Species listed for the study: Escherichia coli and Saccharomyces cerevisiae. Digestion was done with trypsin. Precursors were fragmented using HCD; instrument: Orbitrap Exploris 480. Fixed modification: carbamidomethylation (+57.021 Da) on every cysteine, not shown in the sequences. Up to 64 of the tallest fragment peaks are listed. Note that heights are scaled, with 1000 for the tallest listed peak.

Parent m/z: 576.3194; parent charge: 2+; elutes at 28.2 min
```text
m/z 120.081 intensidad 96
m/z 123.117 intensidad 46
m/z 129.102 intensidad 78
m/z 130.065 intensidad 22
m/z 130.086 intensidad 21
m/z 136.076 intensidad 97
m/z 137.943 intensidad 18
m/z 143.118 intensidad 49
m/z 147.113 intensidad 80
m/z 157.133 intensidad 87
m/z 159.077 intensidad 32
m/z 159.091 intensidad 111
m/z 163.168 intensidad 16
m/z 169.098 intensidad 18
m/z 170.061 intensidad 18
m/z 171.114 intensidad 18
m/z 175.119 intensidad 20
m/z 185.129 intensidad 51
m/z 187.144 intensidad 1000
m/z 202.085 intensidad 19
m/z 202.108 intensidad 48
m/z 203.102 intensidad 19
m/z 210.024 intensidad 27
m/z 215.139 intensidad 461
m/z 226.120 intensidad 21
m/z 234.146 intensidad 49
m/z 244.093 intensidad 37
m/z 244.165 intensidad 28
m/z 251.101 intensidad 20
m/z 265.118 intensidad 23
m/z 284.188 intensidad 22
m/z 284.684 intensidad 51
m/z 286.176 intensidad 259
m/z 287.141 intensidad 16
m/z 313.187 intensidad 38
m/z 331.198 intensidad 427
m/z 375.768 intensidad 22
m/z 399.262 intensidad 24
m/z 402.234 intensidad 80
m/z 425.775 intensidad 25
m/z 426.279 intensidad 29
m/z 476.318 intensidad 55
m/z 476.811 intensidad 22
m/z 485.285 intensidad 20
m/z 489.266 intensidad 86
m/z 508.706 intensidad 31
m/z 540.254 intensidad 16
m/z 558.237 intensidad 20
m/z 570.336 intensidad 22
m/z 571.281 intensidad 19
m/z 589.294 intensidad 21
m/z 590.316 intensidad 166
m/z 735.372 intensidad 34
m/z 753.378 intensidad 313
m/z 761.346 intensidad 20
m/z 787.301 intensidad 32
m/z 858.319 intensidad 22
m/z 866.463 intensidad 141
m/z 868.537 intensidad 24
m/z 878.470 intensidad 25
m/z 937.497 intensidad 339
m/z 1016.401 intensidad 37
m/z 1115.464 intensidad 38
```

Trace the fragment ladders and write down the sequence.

The precursor ion at m/z 576.3194 carries charge 2+, so its neutral mass is 1150.624 Da.

y ions in order from the C-terminus, measured from water plus a proton (19.018):
y1 147.113: +128.095 = K
y2 234.146: +87.033 = S
y3 331.198: +97.052 = P
y4 402.234: +71.036 = A
y5 489.266: +87.032 = S
y6 590.316: +101.050 = T
y7 753.378: +163.062 = Y
y8 866.463: +113.085 = L/I
y9 937.497: +71.034 = A
Intact peptide (MH+) less the final y ion: 214.13 = a mass that would fit L/I + T

Reading the b ions from the N-terminus, with a proton (1.007) as the start:
b2 215.139: +214.132 = a mass that would fit L/I + T
b3 286.176: +71.037 = A
b4 399.262: +113.086 = L/I

Result: <gap 214.132>ALYTSAPSK, incomplete where a mass is shown. Each L may be isoleucine.

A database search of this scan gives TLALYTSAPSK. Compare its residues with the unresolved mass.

TL weighs 214.132, for the gap of 214.132.
Whole peptide: calculated 1150.623 Da, measured 1150.624.

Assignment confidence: very strong
Peak labels: 129.102 [y1-H2O], 130.086 [y1-NH3], 136.076 [imm. Y], 147.113 [y1], 157.133 [int. LA-CO], 159.077 [int. SA], 169.098 [int. AP], 185.129 [int. LA], 187.144 [a2], 215.139 [b2], 234.146 [y2], 265.118 [int. YT], 286.176 [b3], 313.187 [y3-H2O], 331.198 [y3], 399.262 [b4], 402.234 [y4], 489.266 [y5], 590.316 [y6], 735.372 [y7-H2O], 753.378 [y7], 866.463 [y8], 937.497 [y9]